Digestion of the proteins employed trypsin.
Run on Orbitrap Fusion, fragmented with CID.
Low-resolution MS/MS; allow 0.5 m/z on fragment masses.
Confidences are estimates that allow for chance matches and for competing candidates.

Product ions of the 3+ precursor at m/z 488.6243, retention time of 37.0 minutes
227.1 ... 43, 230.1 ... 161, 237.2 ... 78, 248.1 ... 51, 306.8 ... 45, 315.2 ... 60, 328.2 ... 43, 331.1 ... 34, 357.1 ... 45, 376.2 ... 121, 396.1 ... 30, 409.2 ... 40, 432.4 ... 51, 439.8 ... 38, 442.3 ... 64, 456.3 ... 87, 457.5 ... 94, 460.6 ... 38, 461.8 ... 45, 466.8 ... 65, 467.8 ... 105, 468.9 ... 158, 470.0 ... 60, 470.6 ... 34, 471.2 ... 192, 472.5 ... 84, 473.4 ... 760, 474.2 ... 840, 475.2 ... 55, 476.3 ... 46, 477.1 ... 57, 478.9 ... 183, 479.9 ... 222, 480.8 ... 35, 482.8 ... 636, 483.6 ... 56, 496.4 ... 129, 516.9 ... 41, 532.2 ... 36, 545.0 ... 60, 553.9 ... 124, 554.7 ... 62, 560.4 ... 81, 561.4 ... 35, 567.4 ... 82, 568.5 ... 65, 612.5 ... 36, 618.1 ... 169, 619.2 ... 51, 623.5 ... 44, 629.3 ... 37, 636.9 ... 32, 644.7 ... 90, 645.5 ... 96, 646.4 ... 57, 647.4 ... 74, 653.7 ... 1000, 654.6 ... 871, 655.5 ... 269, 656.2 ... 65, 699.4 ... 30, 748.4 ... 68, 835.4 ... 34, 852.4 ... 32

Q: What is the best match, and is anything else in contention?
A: (tmt)-TTQSTSRPK(tmt)
Certainty: 0.99

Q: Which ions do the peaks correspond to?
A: 473.4 y2, 482.8 precursor-H2O(3+), 496.4 b7(2+), 376.2 y1, 456.3 y2-NH3, 567.4 y8(2+), 560.4 b3, 647.4 b4, 748.4 b5, 432.4 b2, 516.9 y7(2+), 561.4 b3+i, 331.1 b1, 835.4 b6

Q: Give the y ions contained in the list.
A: y1, y2, y7 and y8.

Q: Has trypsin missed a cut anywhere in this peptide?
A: It has none.